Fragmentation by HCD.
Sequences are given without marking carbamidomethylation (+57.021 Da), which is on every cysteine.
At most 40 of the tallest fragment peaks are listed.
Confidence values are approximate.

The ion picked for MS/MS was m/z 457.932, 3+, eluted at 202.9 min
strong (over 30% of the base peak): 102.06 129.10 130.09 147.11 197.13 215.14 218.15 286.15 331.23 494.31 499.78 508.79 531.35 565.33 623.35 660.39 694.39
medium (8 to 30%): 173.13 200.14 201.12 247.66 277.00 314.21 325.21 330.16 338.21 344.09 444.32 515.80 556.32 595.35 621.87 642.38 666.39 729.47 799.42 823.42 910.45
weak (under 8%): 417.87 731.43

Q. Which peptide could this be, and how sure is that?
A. ELLREAESLIAK
Posterior probability: 99%

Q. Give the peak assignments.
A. 102.06: a_1 | 129.10: y_1-H2O | 130.09: y_1-NH3 | 147.11: y_1 | 200.14: y_2-H2O | 201.12: y_2-NH3 | 215.14: a_2 | 218.15: y_2 | 247.66: b_4-H2O 2+ | 286.15: int RE | 314.21: y_3-NH3 | 330.16: int ESL | 331.23: y_3 | 338.21: b_3-H2O | 444.32: y_4 | 494.31: b_4-H2O | 499.78: y_9-H2O 2+ | 508.79: y_9 2+ | 531.35: y_5 | 556.32: y_10-H2O 2+ | 565.33: y_10 2+ | 621.87: y_11 2+ | 623.35: b_5-H2O | 642.38: y_6-H2O | 660.39: y_6 | 694.39: b_6-H2O | 731.43: y_7 | 823.42: b_7-H2O

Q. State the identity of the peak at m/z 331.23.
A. m/z 331.23 represents y_3, namely the last 3 residues (IAK), charge 1+.

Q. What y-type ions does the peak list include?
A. y1, y2, y3, y4, y5, y6, y7, y9, y10 and y11.

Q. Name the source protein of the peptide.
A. T-complex protein 1 subunit beta (CCT2, P78371), residues 108 to 119.